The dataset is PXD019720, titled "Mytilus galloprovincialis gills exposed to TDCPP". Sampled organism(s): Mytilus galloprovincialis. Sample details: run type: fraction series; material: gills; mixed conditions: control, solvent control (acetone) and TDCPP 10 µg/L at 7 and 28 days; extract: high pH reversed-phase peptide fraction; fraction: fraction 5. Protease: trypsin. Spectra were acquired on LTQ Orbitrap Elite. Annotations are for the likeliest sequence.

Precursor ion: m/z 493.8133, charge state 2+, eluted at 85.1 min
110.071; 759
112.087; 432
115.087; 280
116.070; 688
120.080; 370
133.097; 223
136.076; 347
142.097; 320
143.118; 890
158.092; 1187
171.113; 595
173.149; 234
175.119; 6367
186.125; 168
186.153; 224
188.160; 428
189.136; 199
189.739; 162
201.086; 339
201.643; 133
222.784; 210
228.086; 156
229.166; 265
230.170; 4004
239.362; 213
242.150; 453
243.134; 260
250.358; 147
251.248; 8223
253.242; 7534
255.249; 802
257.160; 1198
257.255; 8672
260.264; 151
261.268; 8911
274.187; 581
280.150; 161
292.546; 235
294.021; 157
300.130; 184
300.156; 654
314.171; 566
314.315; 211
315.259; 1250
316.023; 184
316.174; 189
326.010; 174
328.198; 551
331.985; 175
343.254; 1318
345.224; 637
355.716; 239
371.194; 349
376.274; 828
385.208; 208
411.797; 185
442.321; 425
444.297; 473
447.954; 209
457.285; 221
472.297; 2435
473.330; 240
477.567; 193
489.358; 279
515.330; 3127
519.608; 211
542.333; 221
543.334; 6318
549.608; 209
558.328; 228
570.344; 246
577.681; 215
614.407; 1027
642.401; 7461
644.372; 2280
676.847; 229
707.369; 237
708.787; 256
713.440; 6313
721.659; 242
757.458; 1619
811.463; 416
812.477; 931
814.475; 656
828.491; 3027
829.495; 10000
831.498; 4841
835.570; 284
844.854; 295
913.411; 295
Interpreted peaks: 175.12 [y1 +R], 274.19 [y2 +V], 345.22 [y3 +A], 444.30 [y4 +V], 515.33 [y5 +A], 644.37 [y6 +E], 343.25 [b1 +(+229.16)-L], 472.30 [b2 +E], 543.33 [b3 +A], 642.40 [b4 +V], 713.44 [b5 +A], 158.09 [y1-NH3], 257.16 [y2-NH3], 328.20 [y3-NH3], 315.26 [a1], 614.41 [a4], 242.15 [int AVA], 300.16 [int EAV], 371.19 [int EAVA], 112.09 [R-NH3 immonium], 230.17 [tag ion]
Top hit: (+229.16)-LEAVAVR
Match probability: 99%
Competing matches: none
Modified residues: a TMT 6/10/11-plex tag on the N-terminus; Elemental formula: C41[13C]4H80N11[15N]O12; Calculated monoisotopic mass: 985.6123 Da; Backbone bonds with an ion: 6 of 6; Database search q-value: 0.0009; Source protein: Adenylyl cyclase-associated protein (MGAL_10B048341, A0A8B6HDD1); Taxon: Mytilus galloprovincialis; Order taken from the database: none